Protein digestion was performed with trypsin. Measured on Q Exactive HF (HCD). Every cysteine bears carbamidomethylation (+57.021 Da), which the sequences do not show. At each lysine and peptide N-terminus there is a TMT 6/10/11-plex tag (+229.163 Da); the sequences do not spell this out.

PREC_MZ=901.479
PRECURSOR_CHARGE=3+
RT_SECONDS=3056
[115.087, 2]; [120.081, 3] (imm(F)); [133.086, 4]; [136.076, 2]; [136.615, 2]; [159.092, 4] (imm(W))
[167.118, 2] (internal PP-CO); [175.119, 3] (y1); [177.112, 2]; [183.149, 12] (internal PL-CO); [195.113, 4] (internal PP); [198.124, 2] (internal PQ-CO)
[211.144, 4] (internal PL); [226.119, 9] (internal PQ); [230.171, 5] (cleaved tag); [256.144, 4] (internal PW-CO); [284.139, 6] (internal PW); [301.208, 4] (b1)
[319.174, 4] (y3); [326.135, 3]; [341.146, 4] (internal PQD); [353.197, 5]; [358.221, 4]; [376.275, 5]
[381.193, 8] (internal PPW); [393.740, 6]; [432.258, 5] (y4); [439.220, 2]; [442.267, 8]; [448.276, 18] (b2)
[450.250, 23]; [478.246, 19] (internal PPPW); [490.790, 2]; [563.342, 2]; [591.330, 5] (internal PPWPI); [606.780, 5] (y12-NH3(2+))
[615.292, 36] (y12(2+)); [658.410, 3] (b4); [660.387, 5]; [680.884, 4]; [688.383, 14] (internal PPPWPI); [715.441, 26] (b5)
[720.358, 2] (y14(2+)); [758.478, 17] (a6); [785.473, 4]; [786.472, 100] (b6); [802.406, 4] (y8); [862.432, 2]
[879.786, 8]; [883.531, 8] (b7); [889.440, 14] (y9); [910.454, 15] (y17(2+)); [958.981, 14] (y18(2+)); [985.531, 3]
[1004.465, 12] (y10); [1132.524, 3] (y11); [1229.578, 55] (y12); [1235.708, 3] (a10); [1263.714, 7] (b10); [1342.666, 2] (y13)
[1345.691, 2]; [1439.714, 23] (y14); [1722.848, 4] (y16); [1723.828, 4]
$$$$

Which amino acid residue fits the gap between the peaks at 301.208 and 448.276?
That is a gap of 147.068, so it matches phenylalanine (F) (residue mass 147.068).

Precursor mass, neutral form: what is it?
Applying (m/z − 1.00728) × 3 yields 2701.415 Da.

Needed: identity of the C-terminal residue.
Residue: arginine (R).

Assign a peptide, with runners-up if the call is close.
AFPLGAPPPWPIPQDSSGPELGSR
ID confidence: 99%

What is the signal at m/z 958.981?
Identity of m/z 958.981: y18(2+) - the last 18 residues (PPPWPIPQDSSGPELGSR), charge 2+.

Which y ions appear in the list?
y1, y3, y4, y8, y9, y10, y11, y12, y13, y14, y16, y17 and y18.